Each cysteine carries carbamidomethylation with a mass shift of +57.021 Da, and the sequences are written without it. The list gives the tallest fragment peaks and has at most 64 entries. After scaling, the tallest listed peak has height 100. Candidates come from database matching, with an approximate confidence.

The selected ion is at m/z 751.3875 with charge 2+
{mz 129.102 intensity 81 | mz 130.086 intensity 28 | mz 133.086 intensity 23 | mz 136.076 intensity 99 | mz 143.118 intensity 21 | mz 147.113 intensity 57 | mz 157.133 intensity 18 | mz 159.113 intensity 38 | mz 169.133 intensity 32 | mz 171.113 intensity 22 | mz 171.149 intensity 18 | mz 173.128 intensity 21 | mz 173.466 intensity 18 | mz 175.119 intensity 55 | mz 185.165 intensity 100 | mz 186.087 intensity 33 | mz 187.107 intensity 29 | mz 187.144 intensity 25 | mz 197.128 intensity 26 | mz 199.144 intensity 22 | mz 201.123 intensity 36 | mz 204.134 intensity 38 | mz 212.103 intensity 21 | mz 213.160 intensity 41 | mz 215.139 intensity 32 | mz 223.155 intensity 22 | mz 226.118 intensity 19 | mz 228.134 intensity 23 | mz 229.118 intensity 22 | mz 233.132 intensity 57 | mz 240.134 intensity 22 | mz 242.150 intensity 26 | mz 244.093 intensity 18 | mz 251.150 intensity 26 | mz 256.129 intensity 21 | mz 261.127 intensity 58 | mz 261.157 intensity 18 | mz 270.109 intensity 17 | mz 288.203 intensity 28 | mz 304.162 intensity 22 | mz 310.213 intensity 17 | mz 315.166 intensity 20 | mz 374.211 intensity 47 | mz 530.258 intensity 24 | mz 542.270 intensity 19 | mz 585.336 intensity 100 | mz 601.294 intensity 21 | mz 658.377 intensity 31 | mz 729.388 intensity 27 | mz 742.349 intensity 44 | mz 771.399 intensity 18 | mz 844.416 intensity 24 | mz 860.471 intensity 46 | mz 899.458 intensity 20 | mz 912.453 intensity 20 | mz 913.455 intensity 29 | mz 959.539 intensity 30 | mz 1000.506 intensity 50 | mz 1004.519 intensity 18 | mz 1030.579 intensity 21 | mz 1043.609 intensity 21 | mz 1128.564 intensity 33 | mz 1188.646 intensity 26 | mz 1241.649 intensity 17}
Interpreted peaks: 585.336 -> y5 | 261.127 -> b2 | 233.132 -> a2 | 175.119 -> y1 | 1000.506 -> y9 | 374.211 -> b3 | 1128.564 -> y10 | 288.203 -> y2 | 197.128 -> b2-CH4SO | 899.458 -> y8 | 771.399 -> y7 | 1241.649 -> y11 | 310.213 -> b3-CH4SO
Interpretation: M[+15.9949]LLQTQADPAEIR
Estimated confidence: 0.99
Elemental formula: C63H108N18O22S
Calculated mass: 1500.7606 Da
Bond coverage: 8 of 12
Residues the ladder does not order: M1-L2, A7-D8, P9-E11

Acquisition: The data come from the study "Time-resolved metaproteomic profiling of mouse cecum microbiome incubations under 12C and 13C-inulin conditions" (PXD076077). The enzyme used for digestion was trypsin. The peptide ions were fragmented by HCD; the mass spectrometer was Orbitrap Fusion.